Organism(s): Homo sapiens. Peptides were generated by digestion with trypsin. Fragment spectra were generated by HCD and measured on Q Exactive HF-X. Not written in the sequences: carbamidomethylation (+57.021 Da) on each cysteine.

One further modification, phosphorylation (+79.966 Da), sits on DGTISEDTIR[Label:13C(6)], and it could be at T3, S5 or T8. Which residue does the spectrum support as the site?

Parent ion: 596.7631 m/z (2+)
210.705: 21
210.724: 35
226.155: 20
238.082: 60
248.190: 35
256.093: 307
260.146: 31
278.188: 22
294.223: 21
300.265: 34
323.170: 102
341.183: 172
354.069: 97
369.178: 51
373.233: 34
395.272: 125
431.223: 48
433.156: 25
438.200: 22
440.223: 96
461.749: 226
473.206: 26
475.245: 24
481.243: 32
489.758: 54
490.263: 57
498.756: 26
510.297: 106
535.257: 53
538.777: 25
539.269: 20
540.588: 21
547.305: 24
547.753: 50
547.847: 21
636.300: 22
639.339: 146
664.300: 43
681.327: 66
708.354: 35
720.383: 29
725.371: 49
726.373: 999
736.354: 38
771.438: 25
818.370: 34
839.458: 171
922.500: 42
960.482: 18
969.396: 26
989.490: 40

Site: T3. Peptide: DGT[Phospho]ISEDTIR[Label:13C(6)]. The fragment evidence, b3 at 354.069, y6 at 726.373 and y7 at 839.458, agrees with T3 but not with S5. Putting the modification on T3 matches y5 at 639.339, y6 at 726.373 and y7 at 839.458; putting it on T8 does not.

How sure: near certain, 99%
Fragment ions:
256.093 b3-98
294.223 y2
354.069 b3
369.178 b4-98
395.272 y3
433.156 int. SEDT
461.749 y8-98(2+)
490.263 y9-98(2+)
510.297 y4
639.339 y5
708.354 y6-18
726.373 y6
839.458 y7
922.500 y8-98